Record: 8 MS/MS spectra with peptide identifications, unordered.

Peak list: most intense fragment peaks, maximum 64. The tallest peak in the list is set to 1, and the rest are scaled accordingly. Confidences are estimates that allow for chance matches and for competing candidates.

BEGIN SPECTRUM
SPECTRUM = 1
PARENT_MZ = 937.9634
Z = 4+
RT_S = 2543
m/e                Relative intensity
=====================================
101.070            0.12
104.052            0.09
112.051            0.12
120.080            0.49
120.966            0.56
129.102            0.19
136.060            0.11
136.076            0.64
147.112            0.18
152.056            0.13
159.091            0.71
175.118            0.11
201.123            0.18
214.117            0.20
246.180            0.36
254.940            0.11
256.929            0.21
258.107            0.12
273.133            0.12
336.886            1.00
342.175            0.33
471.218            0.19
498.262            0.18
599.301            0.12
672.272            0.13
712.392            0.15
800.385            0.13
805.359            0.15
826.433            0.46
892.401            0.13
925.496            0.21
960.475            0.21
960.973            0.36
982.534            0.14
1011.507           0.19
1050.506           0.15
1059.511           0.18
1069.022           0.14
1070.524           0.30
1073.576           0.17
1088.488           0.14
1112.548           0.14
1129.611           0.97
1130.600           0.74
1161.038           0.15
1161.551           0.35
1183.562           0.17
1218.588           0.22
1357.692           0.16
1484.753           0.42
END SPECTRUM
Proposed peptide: VNQEMTGASLGLLNWNTGNTYGANLGFVNLTHDVK
How sure: 90%
Observed mass: 3747.824 Da
Labelled peaks: 101.070 -> imm(Q), 104.052 -> imm(M), 120.080 -> imm(F), 129.102 -> y1-H2O, 136.076 -> imm(Y), 147.112 -> y1, 159.091 -> imm(W), 201.123 -> internal SL, 214.117 -> b2, 246.180 -> y2, 258.107 -> internal QE, 342.175 -> b3, 471.218 -> b4, 498.262 -> y4, 599.301 -> y5, 712.392 -> y6, 826.433 -> y7, 925.496 -> y8, 960.475 -> y18++, 960.973 -> y18++ iso1, 1059.511 -> y20-NH3++, 1088.488 -> b11, 1112.548 -> y10-NH3, 1183.562 -> b12-H2O, 1484.753 -> y14

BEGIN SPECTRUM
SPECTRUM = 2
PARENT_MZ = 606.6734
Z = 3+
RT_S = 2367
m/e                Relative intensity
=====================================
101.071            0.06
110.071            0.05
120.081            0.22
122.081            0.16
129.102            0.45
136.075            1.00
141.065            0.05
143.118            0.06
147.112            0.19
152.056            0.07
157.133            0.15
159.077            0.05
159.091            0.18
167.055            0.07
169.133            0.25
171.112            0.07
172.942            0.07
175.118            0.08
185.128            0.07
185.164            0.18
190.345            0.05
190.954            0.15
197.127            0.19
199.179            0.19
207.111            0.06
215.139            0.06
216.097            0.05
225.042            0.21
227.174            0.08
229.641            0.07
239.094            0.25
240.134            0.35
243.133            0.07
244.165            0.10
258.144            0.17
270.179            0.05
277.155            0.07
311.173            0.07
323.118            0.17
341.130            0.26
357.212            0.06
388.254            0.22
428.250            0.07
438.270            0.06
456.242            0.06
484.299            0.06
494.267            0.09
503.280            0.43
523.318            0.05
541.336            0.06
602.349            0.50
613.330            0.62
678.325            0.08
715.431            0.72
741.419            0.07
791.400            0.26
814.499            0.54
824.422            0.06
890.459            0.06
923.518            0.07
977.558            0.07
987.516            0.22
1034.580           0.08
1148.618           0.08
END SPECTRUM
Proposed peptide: GTVVAIENGYVLVDAGLK
How sure: 99%
Observed mass: 1816.998 Da
Labelled peaks: 129.102 -> y1-H2O, 136.075 -> imm(Y), 141.065 -> b2-H2O, 143.118 -> internal VA-CO, 147.112 -> y1, 157.133 -> internal AI-CO, 159.077 -> b2, 171.112 -> internal VA, 185.128 -> internal AI, 215.139 -> internal IE-CO, 240.134 -> b3-H2O, 243.133 -> internal IE, 258.144 -> b3, 270.179 -> internal VVA, 357.212 -> b4, 388.254 -> y4, 428.250 -> b5, 503.280 -> y5, 523.318 -> b6-H2O, 541.336 -> b6, 602.349 -> y6, 715.431 -> y7, 814.499 -> y8, 977.558 -> y9, 1034.580 -> y10, 1148.618 -> y11

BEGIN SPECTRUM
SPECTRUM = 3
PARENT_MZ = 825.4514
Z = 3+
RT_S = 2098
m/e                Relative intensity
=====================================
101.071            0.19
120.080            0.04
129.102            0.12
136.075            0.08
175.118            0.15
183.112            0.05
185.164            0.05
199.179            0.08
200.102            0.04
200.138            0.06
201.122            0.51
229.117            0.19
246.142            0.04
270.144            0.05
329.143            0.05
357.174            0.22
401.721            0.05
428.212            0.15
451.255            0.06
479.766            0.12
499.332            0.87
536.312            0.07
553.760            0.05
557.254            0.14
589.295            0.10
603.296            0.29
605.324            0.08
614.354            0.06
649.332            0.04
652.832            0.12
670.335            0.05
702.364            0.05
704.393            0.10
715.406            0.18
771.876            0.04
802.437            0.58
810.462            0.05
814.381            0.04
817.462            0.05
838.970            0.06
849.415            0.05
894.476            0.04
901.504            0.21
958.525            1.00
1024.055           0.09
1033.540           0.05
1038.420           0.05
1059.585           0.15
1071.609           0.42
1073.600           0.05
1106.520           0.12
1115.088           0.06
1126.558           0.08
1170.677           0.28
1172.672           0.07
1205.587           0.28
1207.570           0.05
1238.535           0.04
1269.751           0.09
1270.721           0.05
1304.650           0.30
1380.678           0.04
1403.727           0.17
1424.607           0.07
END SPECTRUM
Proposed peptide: DIQAELQGHNVVVLGVSTDPVKR
How sure: 99%
Observed mass: 2473.332 Da
Labelled peaks: 101.071 -> imm(Q), 175.118 -> y1, 200.102 -> internal QA, 201.122 -> a2, 229.117 -> b2, 329.143 -> internal QAE, 357.174 -> b3, 401.721 -> y7++, 428.212 -> b4, 451.255 -> y8++, 479.766 -> y9++, 499.332 -> y4, 536.312 -> y10++, 553.760 -> b10++, 557.254 -> b5, 603.296 -> b11++, 614.354 -> y5, 652.832 -> b12++, 670.335 -> b6, 702.364 -> b13++, 715.406 -> y6, 802.437 -> y7, 810.462 -> y15++, 838.970 -> y16++, 894.476 -> y17-NH3++, 901.504 -> y8, 958.525 -> y9, 1024.055 -> y19++, 1059.585 -> y20++, 1071.609 -> y10, 1106.520 -> b10, 1115.088 -> y21-NH3++, 1170.677 -> y11, 1205.587 -> b11, 1269.751 -> y12, 1304.650 -> b12, 1403.727 -> b13

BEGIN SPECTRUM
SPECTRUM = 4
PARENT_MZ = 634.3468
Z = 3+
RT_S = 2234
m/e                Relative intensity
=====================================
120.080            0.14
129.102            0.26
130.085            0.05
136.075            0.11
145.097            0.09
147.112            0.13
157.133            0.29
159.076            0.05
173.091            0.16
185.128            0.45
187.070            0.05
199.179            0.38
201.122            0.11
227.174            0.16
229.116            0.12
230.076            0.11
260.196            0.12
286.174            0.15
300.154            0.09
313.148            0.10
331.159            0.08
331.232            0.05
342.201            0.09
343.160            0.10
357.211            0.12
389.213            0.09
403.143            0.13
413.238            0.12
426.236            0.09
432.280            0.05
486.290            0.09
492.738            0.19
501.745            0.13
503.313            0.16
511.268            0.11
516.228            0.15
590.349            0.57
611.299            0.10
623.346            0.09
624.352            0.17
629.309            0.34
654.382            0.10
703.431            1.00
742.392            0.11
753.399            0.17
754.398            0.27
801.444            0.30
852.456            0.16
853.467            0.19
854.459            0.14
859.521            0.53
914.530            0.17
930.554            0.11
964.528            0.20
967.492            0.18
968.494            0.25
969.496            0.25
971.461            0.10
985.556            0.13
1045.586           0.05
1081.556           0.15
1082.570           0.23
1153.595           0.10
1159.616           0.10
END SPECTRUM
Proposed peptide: IIDATDINDAGVISATALK
How sure: 99%
Observed mass: 1900.019 Da
Labelled peaks: 129.102 -> y1-H2O, 130.085 -> y1-NH3, 147.112 -> y1, 199.179 -> a2, 227.174 -> b2, 260.196 -> y2, 286.174 -> internal TAL, 300.154 -> internal IDA, 331.159 -> internal SATA, 331.232 -> y3, 342.201 -> b3, 343.160 -> internal DIN, 357.211 -> internal GVIS, 403.143 -> internal DATD, 413.238 -> b4, 432.280 -> y4, 486.290 -> y5-NH3, 503.313 -> y5, 590.349 -> y6, 611.299 -> b6-H2O, 629.309 -> b6, 703.431 -> y7, 742.392 -> b7, 859.521 -> y9, 930.554 -> y10, 971.461 -> b9, 1045.586 -> y11, 1159.616 -> y12

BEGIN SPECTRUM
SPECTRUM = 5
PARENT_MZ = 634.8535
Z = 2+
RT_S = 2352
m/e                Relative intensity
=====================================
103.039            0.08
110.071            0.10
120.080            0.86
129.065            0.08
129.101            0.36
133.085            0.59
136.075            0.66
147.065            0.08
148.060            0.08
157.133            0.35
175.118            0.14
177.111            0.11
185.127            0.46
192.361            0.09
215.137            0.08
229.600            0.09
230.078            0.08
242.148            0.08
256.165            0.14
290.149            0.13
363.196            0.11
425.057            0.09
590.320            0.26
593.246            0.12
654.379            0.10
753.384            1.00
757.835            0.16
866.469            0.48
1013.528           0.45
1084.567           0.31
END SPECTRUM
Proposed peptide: LAAFLYNLSTR
How sure: 99%
Observed mass: 1267.692 Da
Labelled peaks: 120.080 -> imm(F), 136.075 -> imm(Y), 157.133 -> a2, 175.118 -> y1, 185.127 -> b2, 256.165 -> b3, 290.149 -> internal AAF, 363.196 -> y3, 590.320 -> y5, 753.384 -> y6, 866.469 -> y7, 1013.528 -> y8, 1084.567 -> y9

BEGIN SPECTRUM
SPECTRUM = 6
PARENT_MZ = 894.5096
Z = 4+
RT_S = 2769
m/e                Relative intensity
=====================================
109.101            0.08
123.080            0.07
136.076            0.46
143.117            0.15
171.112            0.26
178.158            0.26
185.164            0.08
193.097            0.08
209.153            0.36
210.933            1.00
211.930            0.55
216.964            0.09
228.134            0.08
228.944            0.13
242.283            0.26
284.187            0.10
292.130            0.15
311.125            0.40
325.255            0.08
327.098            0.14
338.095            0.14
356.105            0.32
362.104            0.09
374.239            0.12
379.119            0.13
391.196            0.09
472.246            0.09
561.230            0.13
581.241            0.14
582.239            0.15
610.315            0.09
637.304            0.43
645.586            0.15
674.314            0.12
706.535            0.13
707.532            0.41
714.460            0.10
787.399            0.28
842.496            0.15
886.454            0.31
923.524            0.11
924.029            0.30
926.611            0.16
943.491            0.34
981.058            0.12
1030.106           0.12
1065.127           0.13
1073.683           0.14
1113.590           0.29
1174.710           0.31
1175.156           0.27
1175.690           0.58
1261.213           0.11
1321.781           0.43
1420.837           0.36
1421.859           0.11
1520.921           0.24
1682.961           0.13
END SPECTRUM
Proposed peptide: ADNM[+15.9949]LLLVGLGIGYAVLYYVVFTFVIRALNLK
How sure: 90%
Observed mass: 3574.009 Da
Labelled peaks: 136.076 -> imm(Y), 228.134 -> internal GLG, 374.239 -> y3, 391.196 -> internal GIGY, 561.230 -> b5, 610.315 -> b6-CH4SO, 674.314 -> b6, 714.460 -> y6, 787.399 -> b7, 886.454 -> b8, 923.524 -> y15++, 926.611 -> y8, 943.491 -> b9, 1065.127 -> y18++, 1073.683 -> y9, 1113.590 -> b11, 1174.710 -> y10, 1175.156 -> y20++, 1321.781 -> y11, 1420.837 -> y12, 1682.961 -> y14

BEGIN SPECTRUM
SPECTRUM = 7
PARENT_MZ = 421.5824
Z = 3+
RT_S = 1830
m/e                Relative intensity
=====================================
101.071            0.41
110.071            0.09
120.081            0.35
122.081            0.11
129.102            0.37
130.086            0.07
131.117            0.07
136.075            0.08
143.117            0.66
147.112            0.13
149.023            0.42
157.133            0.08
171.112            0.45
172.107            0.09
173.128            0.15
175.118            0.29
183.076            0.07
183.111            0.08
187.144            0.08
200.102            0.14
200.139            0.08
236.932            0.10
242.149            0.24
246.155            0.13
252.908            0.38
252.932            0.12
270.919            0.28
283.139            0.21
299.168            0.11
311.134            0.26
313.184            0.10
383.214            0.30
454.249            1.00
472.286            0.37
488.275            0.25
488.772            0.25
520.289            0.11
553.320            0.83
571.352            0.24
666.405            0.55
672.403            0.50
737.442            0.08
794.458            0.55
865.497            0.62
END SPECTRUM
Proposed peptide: VGIQAGALVAHAR
How sure: 99%
Observed mass: 1261.725 Da
Labelled peaks: 101.071 -> imm(Q), 110.071 -> imm(H), 129.102 -> a2, 143.117 -> internal GI-CO, 171.112 -> internal GI, 172.107 -> internal QA-CO, 175.118 -> y1, 200.102 -> internal QA, 242.149 -> internal IQ, 246.155 -> y2, 299.168 -> internal GIQ, 313.184 -> internal IQA, 383.214 -> y3, 454.249 -> y4, 488.772 -> y10-NH3++, 553.320 -> y5, 666.405 -> y6, 737.442 -> y7, 794.458 -> y8, 865.497 -> y9

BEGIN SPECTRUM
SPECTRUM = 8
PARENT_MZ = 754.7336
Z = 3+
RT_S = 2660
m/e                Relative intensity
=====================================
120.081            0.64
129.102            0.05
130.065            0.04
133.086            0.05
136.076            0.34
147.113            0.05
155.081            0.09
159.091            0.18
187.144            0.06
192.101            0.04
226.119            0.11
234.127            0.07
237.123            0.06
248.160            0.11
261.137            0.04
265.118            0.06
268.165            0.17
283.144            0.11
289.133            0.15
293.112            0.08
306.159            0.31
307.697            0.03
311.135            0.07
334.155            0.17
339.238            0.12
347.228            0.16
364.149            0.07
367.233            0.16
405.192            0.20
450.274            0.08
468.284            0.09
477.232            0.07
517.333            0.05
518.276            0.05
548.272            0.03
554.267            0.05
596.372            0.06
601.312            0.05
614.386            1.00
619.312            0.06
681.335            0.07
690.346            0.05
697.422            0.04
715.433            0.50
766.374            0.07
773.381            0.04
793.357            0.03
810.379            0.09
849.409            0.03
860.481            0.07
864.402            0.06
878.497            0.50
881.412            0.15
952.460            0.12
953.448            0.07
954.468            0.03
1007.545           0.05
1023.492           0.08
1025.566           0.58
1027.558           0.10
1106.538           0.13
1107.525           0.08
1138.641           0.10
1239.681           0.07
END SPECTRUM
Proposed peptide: WFALYEAAATLFYTPGLVTK
How sure: 99%
Observed mass: 2261.179 Da
Labelled peaks: 120.081 -> imm(F), 129.102 -> y1-H2O, 136.076 -> imm(Y), 147.113 -> y1, 155.081 -> internal PG, 159.091 -> imm(W), 237.123 -> internal YT-CO, 248.160 -> y2, 265.118 -> internal YT, 268.165 -> internal PGL, 293.112 -> internal YE, 306.159 -> a2, 307.697 -> y6++, 334.155 -> b2, 347.228 -> y3, 364.149 -> internal YEA, 367.233 -> internal PGLV, 405.192 -> b3, 468.284 -> internal PGLVT, 477.232 -> internal ALYE, 517.333 -> y5, 518.276 -> b4, 596.372 -> y6-H2O, 614.386 -> y6, 681.335 -> b5, 697.422 -> y7-H2O, 715.433 -> y7, 810.379 -> b6, 860.481 -> y8-H2O, 878.497 -> y8, 881.412 -> b7, 952.460 -> b8, 1007.545 -> y9-H2O, 1023.492 -> b9, 1025.566 -> y9, 1106.538 -> b10-H2O, 1138.641 -> y10

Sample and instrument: The sample is from Vibrio cholerae O1 biovar El Tor str. N16961. Experimental condition: material: cell lysate immunoprecipitate; genotype: wild type with empty vector control; treatment: anti-FLAG pull-down; medium: LB; time: mid-log phase. Proteins were subjected to digestion with trypsin. Which instrument and fragmentation? Q Exactive Plus and HCD.